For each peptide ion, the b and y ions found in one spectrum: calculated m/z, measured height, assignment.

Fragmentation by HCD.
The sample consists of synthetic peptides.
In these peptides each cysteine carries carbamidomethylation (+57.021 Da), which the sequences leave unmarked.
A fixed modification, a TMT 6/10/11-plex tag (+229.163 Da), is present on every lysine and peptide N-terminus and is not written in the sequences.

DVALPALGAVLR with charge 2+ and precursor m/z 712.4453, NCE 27
175.119 ... 42 (y1)
288.203 ... 4 (y2)
345.197 ... 55 (b1)
444.266 ... 43 (b2)
515.303 ... 44 (b3)
628.387 ... 100 (b4)
796.504 ... 94 (y8)
909.561 ... 19 (b7)
980.625 ... 30 (y10)
1037.619 ... 8 (b9)
1079.693 ... 20 (y11)
1249.772 ... 8 (b11)

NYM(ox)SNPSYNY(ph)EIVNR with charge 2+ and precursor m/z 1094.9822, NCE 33
175.119 ... 67 (y1)
289.162 ... 49 (y2)
344.213 ... 93 (b1)
388.230 ... 40 (y3)
501.314 ... 45 (y4)
507.276 ... 73 (b2)
630.357 ... 13 (y5)
654.312 ... 34 (b3)
667.792 ... 6 (y10^2+)
741.344 ... 21 (b4)
855.387 ... 85 (b5)
873.387 ... 13 (y6)
952.440 ... 4 (b6)
987.430 ... 23 (y7)
1039.472 ... 14 (b7)
1150.493 ... 17 (y8)
1202.535 ... 10 (b8)
1237.525 ... 18 (y9)
1316.578 ... 15 (b9)
1334.578 ... 100 (y10)
1448.621 ... 19 (y11)
1535.653 ... 27 (y12)
1688.650 ... 6 (b11)

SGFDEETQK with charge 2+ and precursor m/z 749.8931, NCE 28
317.202 ... 27 (b1)
374.224 ... 10 (b2)
376.276 ... 44 (y1)
504.334 ... 18 (y2)
521.292 ... 16 (b3)
605.382 ... 33 (y3)
636.319 ... 100 (b4)
734.425 ... 25 (y4)
765.362 ... 22 (b5)
863.467 ... 67 (y5)
894.404 ... 20 (b6)
978.494 ... 9 (y6)
995.452 ... 6 (b7)
1123.510 ... 9 (b8)
1125.562 ... 5 (y7)
1182.584 ... 9 (y8)

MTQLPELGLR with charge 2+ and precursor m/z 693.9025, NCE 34
175.119 ... 50 (y1)
288.203 ... 3 (y2)
345.224 ... 9 (y3)
361.211 ... 50 (b1)
458.309 ... 77 (y4)
462.258 ... 21 (b2)
590.317 ... 53 (b3)
684.404 ... 56 (y6)
703.401 ... 100 (b4)
797.488 ... 18 (y7)
800.454 ... 3 (b5)
925.547 ... 14 (y8)
929.496 ... 60 (b6)
1026.594 ... 51 (y9)
1042.580 ... 14 (b7)
1099.602 ... 19 (b8)
1212.686 ... 14 (b9)

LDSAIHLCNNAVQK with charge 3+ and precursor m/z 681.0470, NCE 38
343.254 ... 7 (b1)
376.276 ... 52 (y1)
433.750 ... 99 (b6^2+)
458.281 ... 18 (b2)
490.292 ... 15 (b7^2+)
504.334 ... 62 (y2)
545.313 ... 13 (b3)
570.308 ... 10 (b8^2+)
603.403 ... 34 (y3)
616.350 ... 66 (b4)
627.329 ... 8 (b9^2+)
656.853 ... 3 (y9^2+)
674.440 ... 17 (y4)
684.351 ... 14 (b10^2+)
719.869 ... 10 (b11^2+)
729.434 ... 100 (b5)
788.483 ... 10 (y5)
866.493 ... 14 (b6)
902.526 ... 9 (y6)
1062.556 ... 12 (y7)
1175.640 ... 4 (y8)

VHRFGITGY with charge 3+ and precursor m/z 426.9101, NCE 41
182.081 ... 100 (y1)
233.652 ... 6 (b2^2+)
239.103 ... 23 (y2)
311.703 ... 33 (b3^2+)
329.239 ... 30 (b1)
385.237 ... 13 (b4^2+)
413.748 ... 69 (b5^2+)
466.298 ... 26 (b2)
470.290 ... 11 (b6^2+)
520.814 ... 2 (b7^2+)
549.325 ... 2 (b8^2+)
622.399 ... 2 (b3)
769.467 ... 2 (b4)
826.489 ... 9 (b5)

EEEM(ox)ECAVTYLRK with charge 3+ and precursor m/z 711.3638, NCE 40
323.234 ... 7 (y3^2+)
359.213 ... 63 (b1)
376.276 ... 100 (y1)
404.766 ... 26 (y4^2+)
455.290 ... 11 (y5^2+)
488.255 ... 63 (b2)
504.824 ... 15 (y6^2+)
532.377 ... 11 (y2)
540.342 ... 15 (y7^2+)
617.298 ... 85 (b3)
620.358 ... 41 (y8^2+)
645.461 ... 7 (y3)
684.879 ... 41 (y9^2+)
764.333 ... 15 (b4)
808.524 ... 19 (y4)
893.376 ... 19 (b5)
909.572 ... 37 (y5)
1008.640 ... 22 (y6)
1053.407 ... 7 (b6)
1079.677 ... 22 (y7)
1124.444 ... 11 (b7)
1239.708 ... 22 (y8)
1368.751 ... 15 (y9)
1756.808 ... 15 (b12)

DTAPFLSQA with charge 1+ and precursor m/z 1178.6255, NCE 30
218.114 ... 2 (y2)
305.146 ... 3 (y3)
345.197 ... 24 (b1)
446.245 ... 29 (b2)
517.282 ... 100 (b3)
614.335 ... 11 (b4)
662.351 ... 38 (y6)
761.403 ... 49 (b5)
834.436 ... 2 (y8)
874.487 ... 54 (b6)
961.519 ... 28 (b7)
1089.578 ... 19 (b8)